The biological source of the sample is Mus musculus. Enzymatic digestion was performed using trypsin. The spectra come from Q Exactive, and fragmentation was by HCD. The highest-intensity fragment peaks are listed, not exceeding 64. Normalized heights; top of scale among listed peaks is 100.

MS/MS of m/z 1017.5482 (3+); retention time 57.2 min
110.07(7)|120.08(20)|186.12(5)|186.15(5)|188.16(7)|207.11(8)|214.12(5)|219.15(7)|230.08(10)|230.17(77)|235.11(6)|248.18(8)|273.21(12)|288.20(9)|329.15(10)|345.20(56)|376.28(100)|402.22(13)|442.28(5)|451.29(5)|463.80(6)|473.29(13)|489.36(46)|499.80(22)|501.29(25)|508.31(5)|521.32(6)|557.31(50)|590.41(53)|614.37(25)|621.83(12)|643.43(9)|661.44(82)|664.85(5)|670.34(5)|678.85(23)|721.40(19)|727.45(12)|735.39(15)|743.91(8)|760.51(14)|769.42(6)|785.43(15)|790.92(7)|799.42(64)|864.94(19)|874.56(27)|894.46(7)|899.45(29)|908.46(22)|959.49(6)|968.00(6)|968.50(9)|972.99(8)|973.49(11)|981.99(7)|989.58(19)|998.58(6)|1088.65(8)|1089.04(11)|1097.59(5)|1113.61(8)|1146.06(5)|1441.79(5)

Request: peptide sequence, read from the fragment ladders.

Since the precursor at m/z 1017.5482 has charge 3+, its neutral mass is 3049.623 Da.

y ions read from the C-terminal end; the starting point is water plus a proton (19.018):
y1 376.28: +357.26 = K(+229.16)
y2 489.36: +113.08 = L/I
y3 590.41: +101.05 = T
y4 661.44: +71.03 = A
y5 760.51: +99.07 = V
y6 874.56: +114.05 = N
y7 989.58: +115.02 = D
y8 1088.65: +99.07 = V
Final y -> MH+: 1961.98 = a gap (residues unknown)

b ladder, read from the N-terminal end, beginning with a proton (1.007):
b1 345.20: +344.19 = D with the terminal +229.16
b2 402.22: +57.02 = G
b3 501.29: +99.07 = V
b4 614.37: +113.08 = L/I
b5 727.45: +113.08 = L/I
b7 998.58: +271.13 = possibly D + R
b8 1113.61: +115.03 = D

Joining the ladders at b 1113.61 and y 1088.65: 849.38 = a gap (residues unknown)

Combined: (+229.16)-DGVLL{271.13}D{849.38}VDNVATLK(+229.16). These steps give only the mass of each gap. L is written for L/I.

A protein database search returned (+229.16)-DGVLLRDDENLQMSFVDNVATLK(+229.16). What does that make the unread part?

Gap 271.13 -> RD (271.128)
Gap 849.38 -> ENLQMSF (849.369)
Whole peptide: calculated 3049.616 Da, measured 3049.623.

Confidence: 99%
Fragment ions:
376.28 → y1
489.36 → y2
590.41 → y3
661.44 → y4
760.51 → y5
874.56 → y6
989.58 → y7
1088.65 → y8
345.20 → b1
402.22 → b2
501.29 → b3
614.37 → b4
727.45 → b5
442.28 → b6^2+
998.58 → b7
499.80 → b7^2+
1113.61 → b8
557.31 → b8^2+
621.83 → b9^2+
678.85 → b10^2+
735.39 → b11^2+
799.42 → b12^2+
864.94 → b13^2+
908.46 → b14^2+
981.99 → b15^2+
1089.04 → b17^2+
1146.06 → b18^2+
643.43 → y4-H2O
670.34 → b10-NH3^2+
790.92 → b12-NH3^2+
899.45 → b14-H2O^2+
972.99 → b15-H2O^2+
973.49 → b15-NH3^2+
473.29 → a3
186.12 → int(NV-CO)
207.11 → int(SF-CO)
214.12 → int(NV)
230.08 → int(DN)
235.11 → int(SF)
329.15 → int(VDN)
120.08 → F immonium
230.17 → whole tag